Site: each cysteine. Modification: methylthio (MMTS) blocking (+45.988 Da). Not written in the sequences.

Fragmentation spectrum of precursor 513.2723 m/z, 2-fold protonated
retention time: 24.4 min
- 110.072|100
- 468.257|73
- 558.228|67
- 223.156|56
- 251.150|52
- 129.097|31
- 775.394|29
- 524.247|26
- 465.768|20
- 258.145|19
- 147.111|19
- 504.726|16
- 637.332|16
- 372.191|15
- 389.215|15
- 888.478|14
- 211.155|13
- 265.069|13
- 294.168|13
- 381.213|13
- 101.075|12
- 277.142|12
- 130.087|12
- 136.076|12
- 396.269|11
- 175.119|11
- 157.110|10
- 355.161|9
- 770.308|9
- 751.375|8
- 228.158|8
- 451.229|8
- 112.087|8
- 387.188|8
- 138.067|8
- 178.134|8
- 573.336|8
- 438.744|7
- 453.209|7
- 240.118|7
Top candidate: HLSDAINQK (0.99)
Modifications: none
Chemical formula: C43H72N14O15
Calculated mass: 1024.5302 Da
Precursor mass error: -0.1 ppm
Taxon: Gallus gallus
Precursor neutral mass: 1024.530 Da
Order not shown by the fragments: S3-D4
Ion assignments:
- 110.072|100 = H immonium
- 468.257|73 = none
- 558.228|67 = none
- 223.156|56 = a2
- 251.150|52 = b2
- 129.097|31 = none
- 775.394|29 = y7
- 524.247|26 = b5
- 465.768|20 = none
- 258.145|19 = y2-NH3
- 147.111|19 = y1
- 504.726|16 = none
- 637.332|16 = b6
- 372.191|15 = y3-NH3
- 389.215|15 = y3
- 888.478|14 = y8
- 211.155|13 = none
- 265.069|13 = none
- 294.168|13 = none
- 381.213|13 = none
- 101.075|12 = none
- 277.142|12 = none
- 130.087|12 = y1-NH3
- 136.076|12 = none
- 396.269|11 = none
- 175.119|11 = none
- 157.110|10 = none
- 355.161|9 = none
- 770.308|9 = none
- 751.375|8 = b7
- 228.158|8 = none
- 451.229|8 = none
- 112.087|8 = none
- 387.188|8 = LSDA internal
- 138.067|8 = none
- 178.134|8 = none
- 573.336|8 = y5
- 438.744|7 = none
- 453.209|7 = b4
- 240.118|7 = none

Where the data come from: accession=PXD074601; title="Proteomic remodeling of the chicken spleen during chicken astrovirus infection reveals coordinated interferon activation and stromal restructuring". The biological source of the sample is Gallus gallus. The sample: strain: specific-pathogen-free White Leghorn; material: spleen; time: 4 days post-infection. The enzyme used for digestion was trypsin. Data acquired on Q Exactive.